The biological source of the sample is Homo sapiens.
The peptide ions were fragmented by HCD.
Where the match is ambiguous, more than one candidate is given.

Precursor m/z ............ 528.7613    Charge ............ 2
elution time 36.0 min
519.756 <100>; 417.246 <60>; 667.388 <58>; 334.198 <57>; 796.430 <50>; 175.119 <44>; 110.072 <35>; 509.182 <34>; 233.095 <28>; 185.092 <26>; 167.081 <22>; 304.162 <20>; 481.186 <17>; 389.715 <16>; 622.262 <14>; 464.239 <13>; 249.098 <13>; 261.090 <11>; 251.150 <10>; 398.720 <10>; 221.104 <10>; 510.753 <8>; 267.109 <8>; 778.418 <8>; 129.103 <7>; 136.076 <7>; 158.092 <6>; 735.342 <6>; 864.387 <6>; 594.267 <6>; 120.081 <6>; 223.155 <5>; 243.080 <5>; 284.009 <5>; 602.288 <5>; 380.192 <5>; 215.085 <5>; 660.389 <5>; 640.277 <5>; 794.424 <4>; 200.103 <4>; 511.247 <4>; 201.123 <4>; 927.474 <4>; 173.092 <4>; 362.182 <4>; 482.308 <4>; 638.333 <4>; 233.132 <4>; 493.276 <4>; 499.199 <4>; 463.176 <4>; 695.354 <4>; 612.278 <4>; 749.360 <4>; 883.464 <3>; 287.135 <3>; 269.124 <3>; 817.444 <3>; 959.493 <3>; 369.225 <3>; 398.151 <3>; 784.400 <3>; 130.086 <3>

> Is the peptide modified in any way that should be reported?
No modifications to list.

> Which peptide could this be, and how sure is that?
* EMEHLLER - 0.99

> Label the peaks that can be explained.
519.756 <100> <prec-H2O^2>; 417.246 <60> <y(3)>; 667.388 <58> <y(5)>; 334.198 <57> <y(5)^2>; 796.430 <50> <y(6)>; 175.119 <44> <y(1)>; 110.072 <35> <immonium H>; 509.182 <34> <b(4)-H2O>; 233.095 <28> <a(2)>; 185.092 <26> <none>; 167.081 <22> <none>; 304.162 <20> <y(2)>; 481.186 <17> <none>; 389.715 <16> <y(6)-H2O^2>; 622.262 <14> <b(5)-H2O>; 464.239 <13> <y(7)^2>; 249.098 <13> <int. EH-H2O>; 261.090 <11> <b(2)>; 251.150 <10> <int. HL>; 398.720 <10> <y(6)^2>; 221.104 <10> <none>; 510.753 <8> <none>; 267.109 <8> <int. EH>; 778.418 <8> <y(6)-H2O>; 129.103 <7> <none>; 136.076 <7> <none>; 158.092 <6> <y(1)-NH3>; 735.342 <6> <b(6)-H2O>; 864.387 <6> <b(7)-H2O>; 594.267 <6> <none>; 120.081 <6> <none>; 223.155 <5> <int. HL-CO>; 243.080 <5> <b(2)-H2O>; 284.009 <5> <none>; 602.288 <5> <none>; 380.192 <5> <int. EHL>; 215.085 <5> <none>; 660.389 <5> <none>; 640.277 <5> <b(5)>; 794.424 <4> <none>; 200.103 <4> <none>; 511.247 <4> <none>; 201.123 <4> <none>; 927.474 <4> <y(7)>; 173.092 <4> <none>; 362.182 <4> <int. EHL-H2O>; 482.308 <4> <none>; 638.333 <4> <none>; 233.132 <4> <none>; 493.276 <4> <int. EHLL>; 499.199 <4> <none>; 463.176 <4> <none>; 695.354 <4> <none>; 612.278 <4> <a(5)>; 749.360 <4> <none>; 883.464 <3> <none>; 287.135 <3> <y(2)-NH3>; 269.124 <3> <none>; 817.444 <3> <none>; 959.493 <3> <none>; 369.225 <3> <none>; 398.151 <3> <int. MEH>; 784.400 <3> <none>; 130.086 <3> <none>